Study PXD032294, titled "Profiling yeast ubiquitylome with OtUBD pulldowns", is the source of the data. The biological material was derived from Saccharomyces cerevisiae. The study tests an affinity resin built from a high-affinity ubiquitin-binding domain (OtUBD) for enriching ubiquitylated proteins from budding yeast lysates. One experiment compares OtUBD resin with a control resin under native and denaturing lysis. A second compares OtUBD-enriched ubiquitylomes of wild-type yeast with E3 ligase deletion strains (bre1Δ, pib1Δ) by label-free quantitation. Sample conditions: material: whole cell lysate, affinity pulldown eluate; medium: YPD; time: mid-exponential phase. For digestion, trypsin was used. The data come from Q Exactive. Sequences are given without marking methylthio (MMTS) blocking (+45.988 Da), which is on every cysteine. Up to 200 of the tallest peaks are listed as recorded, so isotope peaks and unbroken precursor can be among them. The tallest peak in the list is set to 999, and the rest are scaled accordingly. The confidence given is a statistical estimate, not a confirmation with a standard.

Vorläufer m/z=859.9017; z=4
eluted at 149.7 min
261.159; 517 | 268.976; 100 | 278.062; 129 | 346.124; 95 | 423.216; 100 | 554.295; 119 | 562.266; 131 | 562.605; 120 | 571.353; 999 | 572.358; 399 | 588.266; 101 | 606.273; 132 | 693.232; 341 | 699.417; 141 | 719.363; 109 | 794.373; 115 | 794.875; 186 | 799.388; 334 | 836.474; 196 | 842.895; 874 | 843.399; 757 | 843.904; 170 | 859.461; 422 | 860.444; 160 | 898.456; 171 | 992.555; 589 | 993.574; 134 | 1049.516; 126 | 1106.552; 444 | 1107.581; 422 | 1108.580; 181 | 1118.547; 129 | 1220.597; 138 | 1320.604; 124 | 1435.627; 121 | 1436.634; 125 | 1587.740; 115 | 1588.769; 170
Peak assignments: y5 at 571.353, y6 at 699.417, y7 at 836.474, y9 at 992.555, y10 at 1107.581, y10++ at 554.295, y14 at 1587.740, y14++ at 794.373, y15++ at 842.895, y15+++ at 562.266, b2 at 261.159, b5 at 606.273, b6 at 719.363, b5-H2O at 588.266, QC internal at 278.062, TDE internal at 346.124, PPCSFN[Deamidated] internal at 693.232, y15+++ isotope at 562.605, y5 isotope at 572.358, y14++ isotope at 794.875, y15++ isotope at 843.399, y15++ 2nd isotope at 843.904, y10 isotope at 1108.580
Peptide: FLTDEILNKDAQCQSPPCSFN[Deamidated]GVHQPSLVR, probability 0.90
Mods: deamidation on N21; Calculated monoisotopic mass: 3435.5720 Da; Matched intensity: 71%; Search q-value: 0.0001; Organism: Saccharomyces cerevisiae; Precursor neutral mass: 3435.578 Da; Residues the ladder does not order: F1-L2, T3-E5, L7-S15, P17-F20, G22-V23, P26-R30